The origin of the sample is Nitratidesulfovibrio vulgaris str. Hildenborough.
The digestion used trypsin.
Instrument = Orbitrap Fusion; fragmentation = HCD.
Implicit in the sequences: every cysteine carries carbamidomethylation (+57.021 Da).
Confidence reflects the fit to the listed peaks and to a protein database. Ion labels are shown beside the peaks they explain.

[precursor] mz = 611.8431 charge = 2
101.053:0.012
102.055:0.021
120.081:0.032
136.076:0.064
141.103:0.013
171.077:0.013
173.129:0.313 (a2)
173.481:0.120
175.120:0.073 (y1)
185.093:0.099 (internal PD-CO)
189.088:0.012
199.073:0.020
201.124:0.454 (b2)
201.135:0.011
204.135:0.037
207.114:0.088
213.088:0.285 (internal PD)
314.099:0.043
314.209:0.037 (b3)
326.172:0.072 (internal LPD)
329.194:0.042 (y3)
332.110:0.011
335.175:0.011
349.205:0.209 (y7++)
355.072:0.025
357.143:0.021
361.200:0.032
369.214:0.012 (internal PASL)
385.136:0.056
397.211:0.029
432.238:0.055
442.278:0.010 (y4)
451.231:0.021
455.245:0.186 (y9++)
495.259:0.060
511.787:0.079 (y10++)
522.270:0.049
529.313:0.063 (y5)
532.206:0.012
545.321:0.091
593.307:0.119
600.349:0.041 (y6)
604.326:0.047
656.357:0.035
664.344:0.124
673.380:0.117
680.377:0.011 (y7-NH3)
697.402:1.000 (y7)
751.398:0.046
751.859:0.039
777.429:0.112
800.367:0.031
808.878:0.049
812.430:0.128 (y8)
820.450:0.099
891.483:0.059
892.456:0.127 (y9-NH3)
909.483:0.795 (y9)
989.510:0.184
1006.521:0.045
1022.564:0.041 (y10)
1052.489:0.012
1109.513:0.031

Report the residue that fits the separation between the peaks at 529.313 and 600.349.
The step is 71.036; alanine (A) has residue mass 71.037 and matches it.

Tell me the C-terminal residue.
That is arginine (R).

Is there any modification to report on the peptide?
Modifications to report: none.

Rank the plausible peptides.
SLLPDPASLGPR (confidence 99%)
Probably mixed in: AYPDLAAAFER [z=2] - y3 451.231, y4 522.270, y5 593.307, y6 664.344, y7 777.429, y9 989.510